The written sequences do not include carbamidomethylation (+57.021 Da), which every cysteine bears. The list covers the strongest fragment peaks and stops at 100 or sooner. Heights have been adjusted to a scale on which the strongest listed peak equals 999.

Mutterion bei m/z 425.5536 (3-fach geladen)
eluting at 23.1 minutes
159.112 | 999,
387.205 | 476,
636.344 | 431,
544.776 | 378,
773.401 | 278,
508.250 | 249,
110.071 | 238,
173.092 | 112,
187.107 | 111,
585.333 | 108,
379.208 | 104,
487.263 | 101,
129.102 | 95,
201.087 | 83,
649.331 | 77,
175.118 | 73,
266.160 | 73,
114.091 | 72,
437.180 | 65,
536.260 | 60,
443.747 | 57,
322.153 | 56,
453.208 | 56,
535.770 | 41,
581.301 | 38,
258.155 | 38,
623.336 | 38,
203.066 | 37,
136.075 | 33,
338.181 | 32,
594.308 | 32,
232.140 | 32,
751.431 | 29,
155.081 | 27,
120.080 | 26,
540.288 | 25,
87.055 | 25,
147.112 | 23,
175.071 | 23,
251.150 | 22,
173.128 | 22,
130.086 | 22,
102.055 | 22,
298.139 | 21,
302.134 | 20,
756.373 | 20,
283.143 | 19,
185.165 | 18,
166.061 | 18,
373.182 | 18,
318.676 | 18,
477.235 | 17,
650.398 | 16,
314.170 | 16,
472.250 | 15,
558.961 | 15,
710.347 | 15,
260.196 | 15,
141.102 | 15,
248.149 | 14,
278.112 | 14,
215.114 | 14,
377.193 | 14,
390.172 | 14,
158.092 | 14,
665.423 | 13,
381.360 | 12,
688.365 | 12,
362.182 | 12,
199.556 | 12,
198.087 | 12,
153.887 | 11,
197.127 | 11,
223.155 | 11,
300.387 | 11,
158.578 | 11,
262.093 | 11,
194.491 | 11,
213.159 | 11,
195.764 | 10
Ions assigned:
102.055,imm E
110.071,imm H
120.080,imm F
158.092,y1-NH3
159.112,a2
175.071,int(DS-CO)
175.118,y1
187.107,b2
203.066,int(DS)
215.114,y2-NH3
223.155,int(IH-CO)
232.140,y2
251.150,int(IH)
266.160,int(HK)
302.134,b3
318.676,y5^2
338.181,int(SIH)
362.182,y3-NH3
379.208,y3
387.205,y6^2
443.747,y7^2
453.208,int(DSIH)
487.263,y8^2
508.250,y4
535.770,y9-H2O^2
536.260,y9-NH3^2
544.776,y9^2
594.308,y10^2
636.344,y5
756.373,y6-NH3
773.401,y6
Interpretation: SVDSIHKEFGR (very high, 99%)
Molecular formula: C55H87N17O18; Calculated mass: 1273.6415 Da; Error: -2.0 ppm; Explained intensity: 74%; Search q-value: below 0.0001; Protein: succinate dehydrogenase (sdhA, A0A0S3UKA6); Protein positions: 518-528; Organism: Prevotella intermedia; Neutral mass: 1273.639 Da

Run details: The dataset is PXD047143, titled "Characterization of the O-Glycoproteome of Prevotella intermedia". The sample was sourced from Prevotella intermedia ATCC 25611 = DSM 20706. The sample: strain: ATCC 25611. The protein sample was treated with trypsin for digestion. Acquired on Orbitrap Fusion Lumos.